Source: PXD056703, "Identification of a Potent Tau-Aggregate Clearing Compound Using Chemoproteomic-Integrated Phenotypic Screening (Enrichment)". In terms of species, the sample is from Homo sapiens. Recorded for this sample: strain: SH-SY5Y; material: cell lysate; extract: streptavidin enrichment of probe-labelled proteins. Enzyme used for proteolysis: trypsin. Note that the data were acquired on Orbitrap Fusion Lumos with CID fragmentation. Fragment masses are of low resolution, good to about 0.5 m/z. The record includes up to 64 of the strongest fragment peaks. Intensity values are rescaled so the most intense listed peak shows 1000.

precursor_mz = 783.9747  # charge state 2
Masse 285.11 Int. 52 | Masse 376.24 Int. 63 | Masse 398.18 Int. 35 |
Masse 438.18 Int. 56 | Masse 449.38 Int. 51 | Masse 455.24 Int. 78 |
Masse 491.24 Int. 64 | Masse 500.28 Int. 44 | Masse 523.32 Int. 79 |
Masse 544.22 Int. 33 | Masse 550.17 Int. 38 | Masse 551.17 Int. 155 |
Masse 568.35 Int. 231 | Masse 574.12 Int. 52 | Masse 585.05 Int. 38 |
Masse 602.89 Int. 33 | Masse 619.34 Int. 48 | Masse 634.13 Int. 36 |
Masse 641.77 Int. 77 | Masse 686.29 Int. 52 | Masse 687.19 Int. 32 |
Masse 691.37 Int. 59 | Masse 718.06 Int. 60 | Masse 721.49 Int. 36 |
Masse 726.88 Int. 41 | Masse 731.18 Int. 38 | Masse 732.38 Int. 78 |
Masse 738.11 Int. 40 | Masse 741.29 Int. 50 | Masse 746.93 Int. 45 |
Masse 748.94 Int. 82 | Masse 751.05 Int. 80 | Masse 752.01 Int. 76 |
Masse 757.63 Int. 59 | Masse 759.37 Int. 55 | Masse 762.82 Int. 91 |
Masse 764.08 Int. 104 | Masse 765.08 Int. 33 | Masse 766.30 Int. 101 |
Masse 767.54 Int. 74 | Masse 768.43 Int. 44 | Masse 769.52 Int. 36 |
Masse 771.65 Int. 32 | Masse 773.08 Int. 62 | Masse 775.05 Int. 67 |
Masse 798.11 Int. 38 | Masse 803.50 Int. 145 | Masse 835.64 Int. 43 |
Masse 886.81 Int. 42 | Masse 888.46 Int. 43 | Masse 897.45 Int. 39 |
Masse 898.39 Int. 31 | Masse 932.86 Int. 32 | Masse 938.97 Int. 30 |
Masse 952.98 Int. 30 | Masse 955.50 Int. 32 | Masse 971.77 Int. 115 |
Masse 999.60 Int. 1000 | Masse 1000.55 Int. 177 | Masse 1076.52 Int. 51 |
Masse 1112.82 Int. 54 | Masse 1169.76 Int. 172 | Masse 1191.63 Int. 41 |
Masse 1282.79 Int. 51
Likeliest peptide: NAVLGLPVALQDK(+229.16) (prob. 99%)
PTMs: a TMT 6/10/11-plex tag on K13 | Elemental formula: C68[13C]4H124N17[15N]O20 | Calculated mass: 1565.9344 Da | Mass error: +0.3 ppm | Bond coverage: 10 of 12 | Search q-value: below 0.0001 | Protein: A-kinase anchor protein 13 (AKAP13, Q12802) | Precursor neutral mass: 1565.935 Da
Annotation:
y1 +K(+229.16) 376.24
y2 +D 491.24
y3 +Q 619.34
y4 +L 732.38
y5 +A 803.50
y7 +PV 999.60
y7^2 500.28
y8 +L 1112.82
y9 +G 1169.76
y10 +L 1282.79
y11^2 +V 691.37
b3 +NAV 285.11
b4 +L 398.18
b5 +G 455.24
b6 +L 568.35
b12 1191.63
b5-NH3 438.18
b6-NH3 551.17
y7+i 1000.55